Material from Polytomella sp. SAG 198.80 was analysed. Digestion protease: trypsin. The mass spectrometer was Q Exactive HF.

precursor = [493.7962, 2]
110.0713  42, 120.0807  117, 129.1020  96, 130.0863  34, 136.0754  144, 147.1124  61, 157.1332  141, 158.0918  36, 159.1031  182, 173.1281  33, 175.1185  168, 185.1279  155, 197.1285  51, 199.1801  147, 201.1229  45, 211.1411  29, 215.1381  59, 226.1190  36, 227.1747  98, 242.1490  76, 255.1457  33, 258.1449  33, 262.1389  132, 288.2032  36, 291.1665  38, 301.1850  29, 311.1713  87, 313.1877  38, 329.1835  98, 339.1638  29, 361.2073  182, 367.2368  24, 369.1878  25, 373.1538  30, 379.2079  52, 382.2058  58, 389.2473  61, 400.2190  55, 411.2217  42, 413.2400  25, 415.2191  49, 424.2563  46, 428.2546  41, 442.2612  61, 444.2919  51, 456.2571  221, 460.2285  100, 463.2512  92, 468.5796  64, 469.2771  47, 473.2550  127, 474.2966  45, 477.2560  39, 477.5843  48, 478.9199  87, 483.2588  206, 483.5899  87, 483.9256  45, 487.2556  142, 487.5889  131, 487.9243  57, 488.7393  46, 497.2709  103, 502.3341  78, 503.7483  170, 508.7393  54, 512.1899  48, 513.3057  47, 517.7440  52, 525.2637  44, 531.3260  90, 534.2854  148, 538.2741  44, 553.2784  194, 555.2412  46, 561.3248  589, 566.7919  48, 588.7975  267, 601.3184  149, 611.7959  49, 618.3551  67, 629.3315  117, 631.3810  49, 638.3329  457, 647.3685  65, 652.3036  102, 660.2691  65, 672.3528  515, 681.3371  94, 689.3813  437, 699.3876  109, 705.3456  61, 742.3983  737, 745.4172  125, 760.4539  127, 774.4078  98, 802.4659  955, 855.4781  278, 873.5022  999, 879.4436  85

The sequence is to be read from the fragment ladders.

Neutral precursor mass: 985.578 Da, from m/z 493.7962 at charge 2+.

The y series is read from the C-terminus and starts from water plus a proton (19.018):
y1 147.1124: +128.0946 = K
y2 262.1389: +115.0265 = D
y3 361.2073: +99.0684 = V
y5 561.3248: +200.1175 = a gap consistent with L/I + S, or T + V
y6 689.3813: +128.0565 = Q
y7 802.4659: +113.0846 = L/I
y8 873.5022: +71.0363 = A
Going from the last y ion to the whole peptide (MH+): 113.08 = L/I

b ladder from the N-terminus, baseline proton = 1.007:
b2 185.1279: +184.1206 = a gap consistent with A + L/I
b ion 513.3057: +328.1778 = a gap, left open

Across the two ladders, b 513.3057 to the complement of y 561.3248: 87.04 = S
Across the two ladders, b 513.3057 to the complement of y 361.2073: 113.08 = L/I

IALQSLVDK, calculated mass 985.581 Da, is the peptide that was matched. These steps cannot tell L from I.

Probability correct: 0.99
Identified fragments: 129.1020: y1-18, 130.0863: y1-17, 147.1124: y1, 157.1332: a2, 185.1279: b2, 262.1389: y2, 311.1713: int(LQS-18), 313.1877: int(ALQ), 329.1835: int(LQS), 361.2073: y3, 400.2190: int(ALQS), 415.2191: int(SLVD), 513.3057: b5, 561.3248: y5, 672.3528: y6-17, 689.3813: y6, 802.4659: y7, 873.5022: y8